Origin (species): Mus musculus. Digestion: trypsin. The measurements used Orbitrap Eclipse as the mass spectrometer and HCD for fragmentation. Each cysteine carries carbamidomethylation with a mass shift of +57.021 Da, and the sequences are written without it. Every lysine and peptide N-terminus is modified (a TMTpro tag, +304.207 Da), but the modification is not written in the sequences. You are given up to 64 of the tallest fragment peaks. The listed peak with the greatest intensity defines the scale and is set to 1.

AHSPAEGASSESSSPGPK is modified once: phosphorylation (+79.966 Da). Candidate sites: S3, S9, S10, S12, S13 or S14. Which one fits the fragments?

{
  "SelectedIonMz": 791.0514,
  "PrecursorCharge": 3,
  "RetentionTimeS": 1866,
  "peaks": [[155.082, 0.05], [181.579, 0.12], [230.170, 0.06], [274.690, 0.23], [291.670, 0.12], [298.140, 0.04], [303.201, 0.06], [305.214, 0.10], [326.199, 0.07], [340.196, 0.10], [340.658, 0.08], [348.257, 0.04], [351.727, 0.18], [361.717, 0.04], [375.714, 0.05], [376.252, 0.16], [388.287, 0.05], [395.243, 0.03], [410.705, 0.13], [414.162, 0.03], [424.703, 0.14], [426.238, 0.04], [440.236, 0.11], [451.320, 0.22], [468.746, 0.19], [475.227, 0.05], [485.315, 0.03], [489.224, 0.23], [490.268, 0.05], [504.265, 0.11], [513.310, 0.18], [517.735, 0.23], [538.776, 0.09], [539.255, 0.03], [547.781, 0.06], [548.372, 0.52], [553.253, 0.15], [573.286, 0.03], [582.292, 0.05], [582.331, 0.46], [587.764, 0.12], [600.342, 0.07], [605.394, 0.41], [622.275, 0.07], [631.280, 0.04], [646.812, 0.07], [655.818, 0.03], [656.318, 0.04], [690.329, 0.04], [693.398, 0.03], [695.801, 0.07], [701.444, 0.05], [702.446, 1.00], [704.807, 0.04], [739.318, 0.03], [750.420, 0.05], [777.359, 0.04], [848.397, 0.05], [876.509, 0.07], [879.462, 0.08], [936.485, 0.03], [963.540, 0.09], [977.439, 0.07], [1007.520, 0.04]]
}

For b6(2+) at 489.224, b7(2+) at 517.735 and b8(2+) at 553.253, S3 gives a match and placement on S9 gives none. The evidence from b6(2+) at 489.224, b7(2+) at 517.735 and b8(2+) at 553.253 fits S3 and not S10. There is a fit between b6(2+) at 489.224, b7(2+) at 517.735 and b8(2+) at 553.253 and S3, and none between b6(2+) at 489.224, b7(2+) at 517.735 and b8(2+) at 553.253 and S12. So it is S3: AHS[+79.9663]PAEGASSESSSPGPK.

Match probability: 99%
Marked peaks: [(702.446, "y4"), (548.372, "y2"), (582.331, "b3-H3PO4"), (605.394, "y3"), (517.735, "b7(2+)"), (274.690, "y2(2+)"), (489.224, "b6(2+)"), (451.320, "y1"), (468.746, "b7-H3PO4(2+)"), (513.310, "b2"), (351.727, "y4(2+)"), (376.252, "b1"), (553.253, "b8(2+)"), (424.703, "b5(2+)"), (587.764, "b9-H2O(2+)"), (291.670, "b3-H3PO4(2+)"), (440.236, "b6-H3PO4(2+)"), (504.265, "b8-H3PO4(2+)"), (340.196, "b4-H3PO4(2+)"), (305.214, "intact tag"), (963.540, "y7"), (340.658, "b3(2+)"), (879.462, "b6-H3PO4"), (977.439, "b6"), (876.509, "y6"), (695.801, "b11-H2O(2+)"), (303.201, "y3(2+)"), (547.781, "b9-H3PO4(2+)"), (155.082, "int. PG"), (375.714, "b5-H3PO4(2+)"), (750.420, "b5-H3PO4"), (848.397, "b5"), (1007.520, "b8-H3PO4"), (298.140, "int. PAE"), (348.257, "a1"), (631.280, "b10-H2O(2+)"), (777.359, "b4"), (704.807, "b11(2+)"), (656.318, "b11-H3PO4(2+) M+1"), (655.818, "b11-H3PO4(2+)"), (485.315, "a2"), (739.318, "b12-H2O(2+)"), (395.243, "y5(2+)"), (936.485, "b7-H3PO4")]